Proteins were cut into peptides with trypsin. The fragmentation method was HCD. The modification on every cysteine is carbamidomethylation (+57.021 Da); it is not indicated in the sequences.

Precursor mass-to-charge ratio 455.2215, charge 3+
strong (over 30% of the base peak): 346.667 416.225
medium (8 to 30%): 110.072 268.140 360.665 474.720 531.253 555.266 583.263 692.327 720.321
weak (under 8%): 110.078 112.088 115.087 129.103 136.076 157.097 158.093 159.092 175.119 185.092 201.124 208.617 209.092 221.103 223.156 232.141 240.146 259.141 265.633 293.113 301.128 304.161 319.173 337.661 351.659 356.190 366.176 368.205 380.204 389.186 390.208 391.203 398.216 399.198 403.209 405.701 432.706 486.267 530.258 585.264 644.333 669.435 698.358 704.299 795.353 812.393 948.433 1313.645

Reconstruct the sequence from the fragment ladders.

For precursor m/z 455.2215 and charge 3+: neutral mass 1362.643 Da.

From the C-terminus, the y series, with water plus one proton (19.018) as its origin:
y1 175.119: +156.101 = R
y2 232.141: +57.022 = G
y3 319.173: +87.032 = S
y4 416.225: +97.052 = P
y5 531.253: +115.028 = D
y6 644.333: +113.080 = L/I
Taking the last y ion from MH+ leaves 719.32 = residues left unassigned

In the b series, reading runs from the N-terminus and begins at a proton (1.007):
b? 268.140: +267.133 = residues left unassigned
b? 583.263: +315.123 = a gap that fits E + W (order open)
b? 720.321: +137.058 = H
b? 948.433: +228.112 = a gap that fits D + L/I, or E + V, or M + P (order open)

From these steps alone: [267.133 Da][315.123 Da]HLDPSGR. L = Leu or Ile.

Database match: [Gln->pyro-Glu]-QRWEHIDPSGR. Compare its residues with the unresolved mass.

[Gln->pyro-Glu]-QR weighs 267.133, for the gap of 267.133.
WE weighs 315.122, for the gap of 315.123.
Total: 1362.643 Da calculated, 1362.643 Da from the precursor.

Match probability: 99%
Ion assignments:
- immonium H, 110.072
- immonium R-17, 112.088
- int(PS-28), 157.097
- y1-17, 158.093
- immonium W, 159.092
- y1, 175.119
- int(PS), 185.092
- y4^2+, 208.617
- y2, 232.141
- a2, 240.146
- b2, 268.140
- y3, 319.173
- b5-18^2+, 351.659
- b5^2+, 360.665
- y9^3+, 366.176
- y7^2+, 391.203
- y4-18, 398.216
- y4-17, 399.198
- y4, 416.225
- b7^2+, 474.720
- y5, 531.253
- a4, 555.266
- b4, 583.263
- y6, 644.333
- a5, 692.327
- b5, 720.321
- b7, 948.433